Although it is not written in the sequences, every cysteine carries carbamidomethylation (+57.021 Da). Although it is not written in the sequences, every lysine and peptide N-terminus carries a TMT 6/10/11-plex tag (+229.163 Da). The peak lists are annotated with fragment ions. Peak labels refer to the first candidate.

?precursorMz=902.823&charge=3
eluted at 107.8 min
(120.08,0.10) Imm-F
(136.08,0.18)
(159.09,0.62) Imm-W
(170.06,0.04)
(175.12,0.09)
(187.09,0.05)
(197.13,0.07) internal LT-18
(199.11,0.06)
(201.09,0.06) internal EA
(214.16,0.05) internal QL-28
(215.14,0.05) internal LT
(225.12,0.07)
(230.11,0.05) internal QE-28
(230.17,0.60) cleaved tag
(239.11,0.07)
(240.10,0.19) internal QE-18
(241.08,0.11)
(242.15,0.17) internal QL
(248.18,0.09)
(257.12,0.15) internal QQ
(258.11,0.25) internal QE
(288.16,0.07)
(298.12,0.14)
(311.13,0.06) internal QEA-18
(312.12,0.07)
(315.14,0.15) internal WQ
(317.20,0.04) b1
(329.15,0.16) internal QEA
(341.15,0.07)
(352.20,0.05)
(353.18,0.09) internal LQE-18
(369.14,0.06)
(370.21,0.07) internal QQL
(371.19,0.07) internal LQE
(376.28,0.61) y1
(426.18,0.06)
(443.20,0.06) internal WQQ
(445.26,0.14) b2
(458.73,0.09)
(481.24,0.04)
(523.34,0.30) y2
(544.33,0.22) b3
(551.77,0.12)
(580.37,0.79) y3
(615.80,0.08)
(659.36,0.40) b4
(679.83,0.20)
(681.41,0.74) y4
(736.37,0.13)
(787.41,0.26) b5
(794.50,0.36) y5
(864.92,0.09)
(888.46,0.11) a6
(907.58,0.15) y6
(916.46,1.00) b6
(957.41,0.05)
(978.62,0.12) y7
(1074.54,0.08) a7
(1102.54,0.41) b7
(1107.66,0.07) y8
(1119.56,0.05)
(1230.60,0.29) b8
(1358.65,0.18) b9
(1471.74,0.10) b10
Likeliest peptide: SQVDQEWQQLQEALLTGFK [99%]
Modified residues: only the fixed ones
Formula: C116[13C]8H194N28[15N]2O37
Explained intensity: 81%
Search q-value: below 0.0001
From protein: DUF3352 domain-containing protein (Synpcc7942_0614, Q31QM3)
Residues: 82-100
Stretches of unproven order: none

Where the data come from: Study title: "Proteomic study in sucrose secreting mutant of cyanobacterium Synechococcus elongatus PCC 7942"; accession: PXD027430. Sample: Synechococcus elongatus PCC 7942 = FACHB-805. Proteomic analysis of a Synechococcus elongatus PCC 7942 strain engineered for inducible sucrose secretion, to see how sucrose export changes the proteome. Samples were TMT-labelled and pooled, so the single run holds several conditions mixed together. Sample details: strain: PCC 7942. Cleavage enzyme: trypsin. Instrument of acquisition: Q Exactive HF.